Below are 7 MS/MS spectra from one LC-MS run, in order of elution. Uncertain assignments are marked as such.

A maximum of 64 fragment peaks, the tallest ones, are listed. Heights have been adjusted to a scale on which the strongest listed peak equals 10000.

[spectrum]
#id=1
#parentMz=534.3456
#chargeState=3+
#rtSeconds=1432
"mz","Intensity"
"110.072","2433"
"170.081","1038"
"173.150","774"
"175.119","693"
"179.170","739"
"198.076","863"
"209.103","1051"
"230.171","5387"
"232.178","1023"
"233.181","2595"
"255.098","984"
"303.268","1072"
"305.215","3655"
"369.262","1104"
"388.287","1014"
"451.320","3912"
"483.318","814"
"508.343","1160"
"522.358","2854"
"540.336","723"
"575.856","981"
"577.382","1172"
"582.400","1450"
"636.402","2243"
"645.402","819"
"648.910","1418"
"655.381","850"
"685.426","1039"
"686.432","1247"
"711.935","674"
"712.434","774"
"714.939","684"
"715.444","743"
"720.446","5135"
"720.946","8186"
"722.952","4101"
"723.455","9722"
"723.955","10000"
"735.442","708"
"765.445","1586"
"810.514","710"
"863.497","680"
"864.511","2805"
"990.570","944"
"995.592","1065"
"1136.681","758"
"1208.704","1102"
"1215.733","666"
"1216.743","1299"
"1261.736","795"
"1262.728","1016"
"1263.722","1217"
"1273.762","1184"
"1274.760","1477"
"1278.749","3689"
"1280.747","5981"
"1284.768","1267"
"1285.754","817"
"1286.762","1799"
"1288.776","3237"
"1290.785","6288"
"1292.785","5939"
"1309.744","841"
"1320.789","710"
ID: unidentified

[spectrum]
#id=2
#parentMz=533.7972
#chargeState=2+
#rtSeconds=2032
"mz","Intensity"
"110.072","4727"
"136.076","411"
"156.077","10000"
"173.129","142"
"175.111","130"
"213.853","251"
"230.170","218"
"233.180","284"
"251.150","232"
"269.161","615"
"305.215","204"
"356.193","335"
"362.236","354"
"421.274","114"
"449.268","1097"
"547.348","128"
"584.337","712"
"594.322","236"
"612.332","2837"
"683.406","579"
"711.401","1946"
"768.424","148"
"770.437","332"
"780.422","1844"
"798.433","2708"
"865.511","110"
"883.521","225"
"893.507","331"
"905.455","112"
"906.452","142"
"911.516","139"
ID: (tmtpro)-GSYVSIH
Est. probability: 0.99
Alternative assignments: nothing close
Identified fragments: H immonium = 110.072, Y immonium = 136.076, y1 = 156.077, y2-H2O = 251.150, y2 = 269.161, cleaved tag = 305.215, y3 = 356.193, b1 = 362.236, a2 = 421.274, b2 = 449.268, a3 = 584.337, b3-H2O = 594.322, b3 = 612.332, a4 = 683.406, b4 = 711.401, a5 = 770.437, b5-H2O = 780.422, b5 = 798.433, a6 = 883.521, b6-H2O = 893.507, b6 = 911.516

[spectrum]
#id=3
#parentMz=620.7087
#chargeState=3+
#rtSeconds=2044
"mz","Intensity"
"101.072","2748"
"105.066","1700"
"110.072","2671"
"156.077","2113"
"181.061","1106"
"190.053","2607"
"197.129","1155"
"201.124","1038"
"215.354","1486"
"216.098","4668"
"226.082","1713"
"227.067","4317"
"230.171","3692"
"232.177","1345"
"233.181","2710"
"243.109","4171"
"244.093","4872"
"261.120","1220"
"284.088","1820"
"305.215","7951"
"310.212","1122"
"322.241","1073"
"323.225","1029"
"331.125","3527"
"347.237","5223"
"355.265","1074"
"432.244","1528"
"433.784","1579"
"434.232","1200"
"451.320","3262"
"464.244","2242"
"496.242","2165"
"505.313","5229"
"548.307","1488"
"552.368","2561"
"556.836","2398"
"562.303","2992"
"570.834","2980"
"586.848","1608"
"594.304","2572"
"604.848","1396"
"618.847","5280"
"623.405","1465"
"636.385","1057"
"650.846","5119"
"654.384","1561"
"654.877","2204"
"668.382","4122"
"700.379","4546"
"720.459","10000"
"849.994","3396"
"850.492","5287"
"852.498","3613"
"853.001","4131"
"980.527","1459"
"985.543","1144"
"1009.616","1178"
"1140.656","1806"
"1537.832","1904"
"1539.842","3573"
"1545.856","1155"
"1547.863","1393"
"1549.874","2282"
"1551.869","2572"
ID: (tmtpro)-K(tmtpro)EE(me)MPATK(tmtpro)
Est. probability: 0.70
Alternative assignments: (tmtpro)-K(tmtpro)E(me)EMPATK(tmtpro) (prob. 0.20)
Positional isomers that this scan does not fully resolve.
Identified fragments (first sequence): cleaved tag = 305.215, b2++ = 433.784, y1 = 451.320, b3++ = 505.313, y2 = 552.368, y7++ = 562.303, b4++ = 570.834, y3 = 623.405, b6++ = 654.877, y4 = 720.459, b3 = 1009.616, b4 = 1140.656

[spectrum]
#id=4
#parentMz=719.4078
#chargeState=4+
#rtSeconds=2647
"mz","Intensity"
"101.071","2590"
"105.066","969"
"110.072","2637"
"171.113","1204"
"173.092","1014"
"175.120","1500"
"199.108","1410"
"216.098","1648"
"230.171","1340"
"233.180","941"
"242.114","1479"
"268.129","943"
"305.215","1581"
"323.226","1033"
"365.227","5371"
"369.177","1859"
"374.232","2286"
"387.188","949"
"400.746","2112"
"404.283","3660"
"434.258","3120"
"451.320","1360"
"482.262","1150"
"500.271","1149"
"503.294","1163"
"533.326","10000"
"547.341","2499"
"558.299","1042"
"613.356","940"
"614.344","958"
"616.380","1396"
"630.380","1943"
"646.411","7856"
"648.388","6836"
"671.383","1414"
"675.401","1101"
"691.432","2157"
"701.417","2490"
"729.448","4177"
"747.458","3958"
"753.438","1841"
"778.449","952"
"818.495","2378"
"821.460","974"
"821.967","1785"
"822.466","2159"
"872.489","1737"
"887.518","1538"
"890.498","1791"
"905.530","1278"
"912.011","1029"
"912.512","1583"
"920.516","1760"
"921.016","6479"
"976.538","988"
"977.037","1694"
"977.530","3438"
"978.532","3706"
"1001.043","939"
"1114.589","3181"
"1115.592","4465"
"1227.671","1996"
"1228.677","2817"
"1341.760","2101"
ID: (tmtpro)-VEITASQPTSTIILHSHHLQISR with an M+2 precursor
Est. probability: 0.99
Alternative assignments: nothing close
Identified fragments: Q immonium = 101.071, H immonium = 110.072, internal-PT-CO = 171.113, internal-TA = 173.092, y1 = 175.120, internal-PT = 199.108, internal-SQ = 216.098, cleaved tag = 305.215, internal-PTST = 387.188, b1 = 404.283, internal-PTSTI = 500.271, y4 = 503.294, b2 = 533.326, internal-PTSTII = 613.356, y10++ = 614.344, y5 = 616.380, b3 = 646.411, b4-H2O = 729.448, b4 = 747.458, y6 = 753.438, b5 = 818.495, y14++ = 821.460, y14++ 13C = 821.967, y14++ 13C2 = 822.466, y7-H2O = 872.489, b6-H2O = 887.518, y7 = 890.498, b6 = 905.530, y16++ = 920.516, y16++ 13C = 921.016, y8 = 977.530, y8 13C = 978.532, y9 = 1114.589, y9 13C = 1115.592, y10 = 1227.671, y10 13C = 1228.677

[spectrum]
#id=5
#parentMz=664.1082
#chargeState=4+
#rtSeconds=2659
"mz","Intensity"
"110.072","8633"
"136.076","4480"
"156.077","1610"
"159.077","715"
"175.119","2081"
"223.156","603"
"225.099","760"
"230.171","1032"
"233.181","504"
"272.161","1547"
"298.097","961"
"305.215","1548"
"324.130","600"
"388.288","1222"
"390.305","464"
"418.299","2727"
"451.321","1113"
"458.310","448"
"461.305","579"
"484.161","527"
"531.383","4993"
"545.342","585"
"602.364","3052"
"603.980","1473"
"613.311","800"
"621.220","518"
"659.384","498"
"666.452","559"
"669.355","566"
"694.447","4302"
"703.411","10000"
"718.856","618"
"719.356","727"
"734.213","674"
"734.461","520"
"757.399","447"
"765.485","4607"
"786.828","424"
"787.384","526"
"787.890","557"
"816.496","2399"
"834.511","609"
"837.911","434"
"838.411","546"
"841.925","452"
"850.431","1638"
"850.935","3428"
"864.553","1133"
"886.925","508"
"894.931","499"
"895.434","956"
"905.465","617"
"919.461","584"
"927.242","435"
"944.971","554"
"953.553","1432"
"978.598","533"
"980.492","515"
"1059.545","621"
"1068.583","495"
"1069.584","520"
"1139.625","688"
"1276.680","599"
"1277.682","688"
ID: (tmtpro)-LLYAVNTHC(cam)HADHITGSGLLR with an M+1 precursor
Est. probability: 0.99
Alternative assignments: nothing close
Identified fragments: H immonium = 110.072, Y immonium = 136.076, internal-TG = 159.077, y1 = 175.119, internal-ITG = 272.161, internal-HC(cam) = 298.097, cleaved tag = 305.215, internal-HAD = 324.130, a1 = 390.305, b1 = 418.299, y4 = 458.310, internal-C(cam)HAD = 484.161, b2 = 531.383, y5 = 545.342, y6 = 602.364, a3 = 666.452, b3 = 694.447, y7 = 703.411, y13++ = 718.856, y13++ 13C = 719.356, b10++ = 757.399, b4 = 765.485, y14++ = 787.384, y14++ 13C = 787.890, y8 = 816.496, y15++ = 837.911, y15++ 13C = 838.411, b12-NH3++ = 841.925, b12++ = 850.431, b12++ 13C = 850.935, b5 = 864.553, y16++ = 894.931, y16++ 13C = 895.434, y9 = 953.553, b6 = 978.598, y10 = 1068.583, y10 13C = 1069.584, y11 = 1139.625, y12 = 1276.680, y12 13C = 1277.682

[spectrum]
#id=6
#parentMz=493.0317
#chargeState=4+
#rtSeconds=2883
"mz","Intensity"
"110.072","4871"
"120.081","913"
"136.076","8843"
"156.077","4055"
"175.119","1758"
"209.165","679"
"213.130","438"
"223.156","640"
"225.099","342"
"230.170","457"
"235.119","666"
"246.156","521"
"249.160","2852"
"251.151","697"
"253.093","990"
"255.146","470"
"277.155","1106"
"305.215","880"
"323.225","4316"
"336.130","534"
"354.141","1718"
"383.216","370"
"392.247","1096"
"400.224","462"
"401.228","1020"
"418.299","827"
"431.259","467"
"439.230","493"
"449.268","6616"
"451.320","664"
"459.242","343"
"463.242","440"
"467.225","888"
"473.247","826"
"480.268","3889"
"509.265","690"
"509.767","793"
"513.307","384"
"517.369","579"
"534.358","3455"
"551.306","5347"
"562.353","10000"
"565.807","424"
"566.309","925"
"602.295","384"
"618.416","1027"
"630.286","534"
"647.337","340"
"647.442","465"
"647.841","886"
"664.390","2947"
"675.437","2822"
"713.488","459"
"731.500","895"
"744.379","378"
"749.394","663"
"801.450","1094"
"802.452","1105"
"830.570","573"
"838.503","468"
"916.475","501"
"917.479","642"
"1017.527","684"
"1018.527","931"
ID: (tmtpro)-SGLIYLTN(deam)HIAPHAR with an M+1 precursor
Est. probability: 0.90
Alternative assignments: nothing close
Identified fragments: H immonium = 110.072, Y immonium = 136.076, y1 = 175.119, internal-HI-CO = 223.156, internal-N(deam)H-CO = 225.099, internal-PH = 235.119, y2 = 246.156, internal-IY-CO = 249.160, internal-HI = 251.151, internal-N(deam)H = 253.093, internal-IY = 277.155, cleaved tag = 305.215, internal-TN(deam)H-H2O = 336.130, internal-TN(deam)H = 354.141, y3 = 383.216, b1 = 392.247, y7++ = 401.228, b2-H2O = 431.259, b2 = 449.268, y4-NH3 = 463.242, internal-LTN(deam)H = 467.225, y4 = 480.268, y9++ = 509.265, y9++ 13C = 509.767, a3 = 534.358, y5 = 551.306, b3 = 562.353, y10++ = 565.807, y10++ 13C = 566.309, y11++ = 647.337, a4 = 647.442, y11++ 13C = 647.841, y6 = 664.390, b4 = 675.437, y7 = 801.450, y7 13C = 802.452, b5 = 838.503, y8 = 916.475, y8 13C = 917.479, y9 = 1017.527, y9 13C = 1018.527

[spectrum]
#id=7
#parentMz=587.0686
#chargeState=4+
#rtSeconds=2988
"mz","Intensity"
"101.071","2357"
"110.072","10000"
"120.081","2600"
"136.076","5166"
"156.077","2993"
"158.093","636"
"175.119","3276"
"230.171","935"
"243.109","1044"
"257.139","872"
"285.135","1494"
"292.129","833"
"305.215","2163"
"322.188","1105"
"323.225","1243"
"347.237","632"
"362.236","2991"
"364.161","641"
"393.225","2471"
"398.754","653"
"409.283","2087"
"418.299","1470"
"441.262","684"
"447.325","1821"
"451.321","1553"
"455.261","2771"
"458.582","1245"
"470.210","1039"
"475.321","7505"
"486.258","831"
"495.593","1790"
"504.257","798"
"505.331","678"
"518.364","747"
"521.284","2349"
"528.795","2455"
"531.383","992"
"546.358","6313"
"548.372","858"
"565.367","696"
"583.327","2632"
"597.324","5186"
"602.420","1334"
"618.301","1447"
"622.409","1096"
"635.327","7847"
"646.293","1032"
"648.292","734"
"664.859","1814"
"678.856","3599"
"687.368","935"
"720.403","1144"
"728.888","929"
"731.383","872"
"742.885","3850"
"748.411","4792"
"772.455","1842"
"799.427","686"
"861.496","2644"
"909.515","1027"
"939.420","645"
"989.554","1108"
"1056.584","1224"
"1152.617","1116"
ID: (tmtpro)-GLAPEHFHYQILNQAFR
Est. probability: 0.99
Alternative assignments: nothing close
Identified fragments: Q immonium = 101.071, H immonium = 110.072, F immonium = 120.081, Y immonium = 136.076, y1-NH3 = 158.093, y1 = 175.119, internal-NQ = 243.109, internal-HF-CO = 257.139, internal-HF = 285.135, internal-YQ = 292.129, cleaved tag = 305.215, y2 = 322.188, b1 = 362.236, internal-PEH = 364.161, y3 = 393.225, a2 = 447.325, b6++ = 455.261, b2 = 475.321, b10+++ = 495.593, y4-NH3 = 504.257, a3 = 518.364, y4 = 521.284, b7++ = 528.795, b3 = 546.358, b8++ = 597.324, y5-NH3 = 618.301, y5 = 635.327, internal-PEHFH = 648.292, b9++ = 678.856, y6-NH3 = 731.383, b10++ = 742.885, y6 = 748.411, b5 = 772.455, b11++ = 799.427, y7 = 861.496, b6 = 909.515, y8 = 989.554, b7 = 1056.584, y9 = 1152.617

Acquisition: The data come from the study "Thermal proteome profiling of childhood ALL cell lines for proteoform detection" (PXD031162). The sample was taken from Homo sapiens. Recorded for this sample: material: cells; health: childhood B cell precursor acute lymphoblastic leukemia; extract: soluble protein after heat treatment; fraction: 55. Enzyme used for proteolysis: trypsin. Acquisition: HCD on Q Exactive HF.